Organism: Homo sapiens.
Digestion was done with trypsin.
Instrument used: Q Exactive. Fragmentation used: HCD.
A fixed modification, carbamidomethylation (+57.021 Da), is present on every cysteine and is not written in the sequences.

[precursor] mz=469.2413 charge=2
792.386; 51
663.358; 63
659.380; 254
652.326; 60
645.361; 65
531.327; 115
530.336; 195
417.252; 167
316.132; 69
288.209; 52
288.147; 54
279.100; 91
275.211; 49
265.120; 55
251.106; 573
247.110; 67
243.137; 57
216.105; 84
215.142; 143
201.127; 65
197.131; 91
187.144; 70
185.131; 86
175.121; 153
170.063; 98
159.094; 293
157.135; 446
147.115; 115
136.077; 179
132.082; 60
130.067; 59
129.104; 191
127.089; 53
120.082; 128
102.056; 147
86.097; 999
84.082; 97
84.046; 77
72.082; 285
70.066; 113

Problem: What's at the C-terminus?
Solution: Arginine, written R.

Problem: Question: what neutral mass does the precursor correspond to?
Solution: It comes to 936.468 Da, via (m/z − 1.00728) × 2.

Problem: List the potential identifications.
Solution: DYEILER
Confidence: highly likely

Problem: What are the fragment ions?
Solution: {"y1": 175.12, "y3": 417.25, "y4": 530.34, "y5": 659.38, "b2": 279.10, "a2": 251.11, "internal EI-CO": 215.14, "internal EI": 243.14, "immonium E-H2O": 84.05, "immonium L/I": 86.10, "immonium E": 102.06, "immonium Y": 136.08}

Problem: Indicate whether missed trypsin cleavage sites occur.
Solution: No.

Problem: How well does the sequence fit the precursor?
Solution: We calculate m/z 469.2349, so the error is +13.6 ppm.

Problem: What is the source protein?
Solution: Isoleucine--tRNA ligase, cytoplasmic (IARS1, P41252), residues 272 to 278.